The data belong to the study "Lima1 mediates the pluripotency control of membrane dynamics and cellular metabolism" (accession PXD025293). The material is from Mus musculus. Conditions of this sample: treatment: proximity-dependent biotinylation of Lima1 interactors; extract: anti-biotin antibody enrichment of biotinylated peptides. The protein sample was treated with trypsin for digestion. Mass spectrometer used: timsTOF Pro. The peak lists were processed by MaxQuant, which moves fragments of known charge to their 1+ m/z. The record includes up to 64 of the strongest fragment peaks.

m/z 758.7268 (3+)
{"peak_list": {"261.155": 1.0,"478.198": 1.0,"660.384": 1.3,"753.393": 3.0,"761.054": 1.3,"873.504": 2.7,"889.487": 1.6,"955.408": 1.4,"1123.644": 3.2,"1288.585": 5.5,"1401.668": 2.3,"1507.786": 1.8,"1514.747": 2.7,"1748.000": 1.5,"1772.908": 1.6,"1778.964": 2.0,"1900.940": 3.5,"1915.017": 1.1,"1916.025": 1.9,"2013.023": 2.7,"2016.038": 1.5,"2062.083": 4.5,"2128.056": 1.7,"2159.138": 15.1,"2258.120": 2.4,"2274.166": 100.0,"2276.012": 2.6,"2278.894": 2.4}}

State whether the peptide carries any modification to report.
Yes, the peptide is modified: carbamidomethylation on C7.

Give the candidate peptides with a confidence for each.
DPFHANC(+57.02)LPVHIGTLVELNK (prob. 99%)

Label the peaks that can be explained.
261.155: y2 | 660.384: y12²⁺ | 873.504: y8 | 889.487: y16²⁺ | 955.408: b8 | 1123.644: y10 | 1288.585: b11 | 1401.668: b12 | 1900.940: b17 | 1915.017: y17 | 1916.025: y17 isotope | 2062.083: y18 | 2128.056: b19 | 2159.138: y19 | 2274.166: precursor

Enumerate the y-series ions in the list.
y2, y8, y10, y12, y16, y17, y18 and y19.